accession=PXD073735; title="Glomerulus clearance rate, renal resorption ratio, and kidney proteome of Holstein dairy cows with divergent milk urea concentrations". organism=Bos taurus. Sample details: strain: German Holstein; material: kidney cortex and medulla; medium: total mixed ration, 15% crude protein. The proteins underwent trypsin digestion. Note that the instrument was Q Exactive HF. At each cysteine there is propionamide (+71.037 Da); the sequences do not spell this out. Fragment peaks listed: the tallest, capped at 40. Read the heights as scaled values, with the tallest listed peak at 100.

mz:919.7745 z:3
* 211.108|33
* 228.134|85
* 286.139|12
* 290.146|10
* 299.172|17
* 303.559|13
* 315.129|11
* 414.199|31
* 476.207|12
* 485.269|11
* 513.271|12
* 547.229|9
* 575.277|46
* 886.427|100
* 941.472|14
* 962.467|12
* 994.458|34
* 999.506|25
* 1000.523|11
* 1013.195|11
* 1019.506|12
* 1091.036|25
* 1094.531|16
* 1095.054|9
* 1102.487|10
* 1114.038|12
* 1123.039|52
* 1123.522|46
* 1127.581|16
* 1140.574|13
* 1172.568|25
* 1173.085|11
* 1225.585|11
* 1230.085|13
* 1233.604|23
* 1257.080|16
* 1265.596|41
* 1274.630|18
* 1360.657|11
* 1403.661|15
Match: VQADVGSIGGM(+15.99)VSHEFQLPVDVGEDR (prob. 0.99)
Mods: oxidation on M11
Theoretical neutral mass: 2756.3076 Da
Backbone bonds with an ion: 14 of 25
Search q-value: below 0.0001
Protein match: Probable proline--tRNA ligase, mitochondrial (PARS2, A0AAA9T877)
Residues: 244-269
Organism: Bos taurus
Observed mass: 2756.302 Da
Residues whose order the peaks leave open: V1-Q2, S7-I8, G9-H14, P19-D21, G23-E24, D25-R26
Identified fragments:
  211.11 b2-NH3
  228.13 b2
  286.14 int ADV
  290.15 y2
  299.17 b3
  315.13 int QAD
  414.20 b4
  476.21 y4
  485.27 a5
  513.27 b5
  575.28 y5
  886.43 y8
  962.47 y18-CH4SO++
  994.46 y18++
  999.51 y9
  1091.04 y21-CH4SO++
  1094.53 y20++
  1114.04 y21-H2O++
  1123.04 y21++
  1127.58 y10
  1140.57 y22-CH4SO++
  1172.57 y22++
  1225.59 b24-H2O++
  1230.09 y23++
  1233.60 y24-CH4SO++
  1257.08 y24-NH3++
  1265.60 y24++
  1274.63 y11
  1403.66 y12